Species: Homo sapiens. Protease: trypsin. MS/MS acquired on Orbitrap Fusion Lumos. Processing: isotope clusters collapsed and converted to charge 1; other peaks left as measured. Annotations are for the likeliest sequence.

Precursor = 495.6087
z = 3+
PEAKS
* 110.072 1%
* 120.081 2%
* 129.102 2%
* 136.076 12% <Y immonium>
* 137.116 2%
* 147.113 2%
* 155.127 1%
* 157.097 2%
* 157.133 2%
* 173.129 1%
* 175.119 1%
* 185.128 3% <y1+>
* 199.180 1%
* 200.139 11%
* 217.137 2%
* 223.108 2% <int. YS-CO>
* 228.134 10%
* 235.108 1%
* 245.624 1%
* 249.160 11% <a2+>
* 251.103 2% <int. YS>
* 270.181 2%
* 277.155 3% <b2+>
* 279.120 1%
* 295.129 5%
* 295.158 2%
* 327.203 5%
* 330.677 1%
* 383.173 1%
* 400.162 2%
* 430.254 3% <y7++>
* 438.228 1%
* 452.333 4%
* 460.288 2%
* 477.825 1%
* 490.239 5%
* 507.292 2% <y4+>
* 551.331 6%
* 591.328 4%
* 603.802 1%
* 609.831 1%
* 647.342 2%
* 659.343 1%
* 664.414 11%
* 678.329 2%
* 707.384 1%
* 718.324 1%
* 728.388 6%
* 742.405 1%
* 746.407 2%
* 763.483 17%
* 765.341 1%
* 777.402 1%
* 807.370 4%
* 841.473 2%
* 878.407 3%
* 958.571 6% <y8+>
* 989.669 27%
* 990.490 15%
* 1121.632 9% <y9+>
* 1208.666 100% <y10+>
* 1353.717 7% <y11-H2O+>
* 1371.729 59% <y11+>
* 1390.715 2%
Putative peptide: IYSYVVSR[Label:13C(6)15N(4)]PQPR[Label:13C(6)15N(4)] [98%]
Modifications: a heavy SILAC label on R8 and a heavy SILAC label on R12
Calculated mass: 1483.8050 Da
Mass error: -0.5 ppm
Bond coverage: 7 of 11
Organism: Homo sapiens
Measured neutral mass: 1483.804 Da
Residues whose order the peaks leave open: V6-R8, P9-P11